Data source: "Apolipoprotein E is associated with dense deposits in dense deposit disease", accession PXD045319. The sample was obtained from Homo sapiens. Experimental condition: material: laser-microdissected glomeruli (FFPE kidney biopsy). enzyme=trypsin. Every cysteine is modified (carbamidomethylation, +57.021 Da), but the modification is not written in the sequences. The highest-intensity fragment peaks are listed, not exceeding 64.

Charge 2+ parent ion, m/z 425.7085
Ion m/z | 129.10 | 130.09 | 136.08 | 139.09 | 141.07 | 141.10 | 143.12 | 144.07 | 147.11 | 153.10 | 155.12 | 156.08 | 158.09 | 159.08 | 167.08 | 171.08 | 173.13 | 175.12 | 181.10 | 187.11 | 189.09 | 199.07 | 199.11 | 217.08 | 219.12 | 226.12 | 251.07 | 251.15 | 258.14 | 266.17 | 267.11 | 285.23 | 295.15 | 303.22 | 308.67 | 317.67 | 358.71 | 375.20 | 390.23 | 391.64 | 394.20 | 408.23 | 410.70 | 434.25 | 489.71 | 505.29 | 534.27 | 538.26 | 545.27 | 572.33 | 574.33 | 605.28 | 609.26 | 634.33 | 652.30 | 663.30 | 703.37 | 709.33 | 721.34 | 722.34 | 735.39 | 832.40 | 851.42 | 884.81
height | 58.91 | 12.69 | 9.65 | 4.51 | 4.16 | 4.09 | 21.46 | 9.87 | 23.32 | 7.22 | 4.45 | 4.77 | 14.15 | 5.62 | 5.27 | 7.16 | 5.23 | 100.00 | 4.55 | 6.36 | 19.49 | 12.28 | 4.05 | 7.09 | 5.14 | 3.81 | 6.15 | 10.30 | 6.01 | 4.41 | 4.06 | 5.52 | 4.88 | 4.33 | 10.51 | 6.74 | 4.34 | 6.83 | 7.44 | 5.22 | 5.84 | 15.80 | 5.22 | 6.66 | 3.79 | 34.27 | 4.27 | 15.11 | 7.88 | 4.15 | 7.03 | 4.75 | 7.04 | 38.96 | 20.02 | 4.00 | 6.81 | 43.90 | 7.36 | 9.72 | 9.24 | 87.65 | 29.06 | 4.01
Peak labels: 175.12 [y1+ +R]; 303.22 [y2+ +K]; 434.25 [y3+ +M]; 505.29 [y4+ +A]; 634.33 [y5+ +E]; 317.67 [y5++]; 735.39 [y6+ +T]; 217.08 [b2+ +DT]; 158.09 [y1-NH3+]; 308.67 [y5-H2O++]; 199.07 [b2-H2O+]; 189.09 [a2+]
Peptide: DTEAMKR
Assignment confidence: 99%
Elemental formula: C33H59N11O13S; Calculated mass: 849.4015 Da; Error: +1.2 ppm; Share of listed intensity explained: 32%; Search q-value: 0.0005; Protein match: Vinculin (VCL, P18206); Organism: Homo sapiens; Observed mass: 849.402 Da; Order not shown by the fragments: none